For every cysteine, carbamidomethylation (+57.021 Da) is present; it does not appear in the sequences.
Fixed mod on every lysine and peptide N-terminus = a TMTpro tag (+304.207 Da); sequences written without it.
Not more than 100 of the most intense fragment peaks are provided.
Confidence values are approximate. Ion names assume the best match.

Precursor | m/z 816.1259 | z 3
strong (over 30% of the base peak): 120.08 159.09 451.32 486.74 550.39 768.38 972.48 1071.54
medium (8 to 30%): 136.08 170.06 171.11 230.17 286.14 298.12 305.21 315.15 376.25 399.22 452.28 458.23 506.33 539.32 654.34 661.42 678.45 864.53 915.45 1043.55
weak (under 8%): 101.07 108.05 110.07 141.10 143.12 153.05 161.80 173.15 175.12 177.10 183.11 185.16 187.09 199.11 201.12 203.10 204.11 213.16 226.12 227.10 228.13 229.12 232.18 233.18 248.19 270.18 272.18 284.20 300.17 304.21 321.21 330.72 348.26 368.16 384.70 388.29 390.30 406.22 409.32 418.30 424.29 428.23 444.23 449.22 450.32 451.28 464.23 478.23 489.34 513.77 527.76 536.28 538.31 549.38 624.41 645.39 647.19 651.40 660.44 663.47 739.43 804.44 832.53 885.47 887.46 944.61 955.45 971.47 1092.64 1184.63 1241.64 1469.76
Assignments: y1 +K = 451.32 | y2 +V = 550.39 | y3 +Q = 678.45 | y4 +W = 864.53 | y6 +DL = 1092.64 | b1 +A = 376.25 | b2 +Y = 539.32 | b3 +D = 654.34 | b4 +N = 768.38 | b5 +F = 915.45 | b6 +G = 972.48 | b7 +V = 1071.54 | b8 +L = 1184.63 | b9 +G = 1241.64 | b11 +LD = 1469.76 | y3-18 = 660.44 | y3-17 = 661.42 | y6-17(2+) = 538.31 | b6-17 = 955.45 | a1 = 348.26 | a5 = 887.46 | a7 = 1043.55 | LG-28 internal = 143.12 | LG internal = 171.11 | VL-28 internal = 185.16 | LD-28 internal = 201.12 | VL internal = 213.16 | QV internal = 228.13 | LD internal = 229.12 | GVL internal = 270.18 | LW-28 internal = 272.18 | LGL internal = 284.20 | GLD internal = 286.14 | LW internal = 300.17 | WQ internal = 315.15 | LGLD internal = 399.22 | LWQ internal = 428.23 | Imm-Q = 101.07 | Imm-F = 120.08 | Imm-Y = 136.08 | Imm-W = 159.09 | whole tag = 305.21
Possible peptides:
- AYDNFGVLGLDLWQVK [99%]
Modified residues: only the fixed ones
Elemental formula: C103[13C]14H178N22[15N]4O30
Calculated monoisotopic mass: 2445.3553 Da
Precursor mass error: +0.2 ppm
Share of listed intensity explained: 72%
Cleavages seen: 15 of 15
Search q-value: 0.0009
Source protein: Calreticulin (CALR, P27797)
Position in protein: 307-322
Observed mass: 2445.356 Da
Termini: one end was not made by the enzyme

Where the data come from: In terms of species, the sample is from Homo sapiens. Recorded for this sample: strain: PC3; fraction: 18. The proteins were cleaved with trypsin. Spectra were acquired by HCD fragmentation; the instrument was Q Exactive.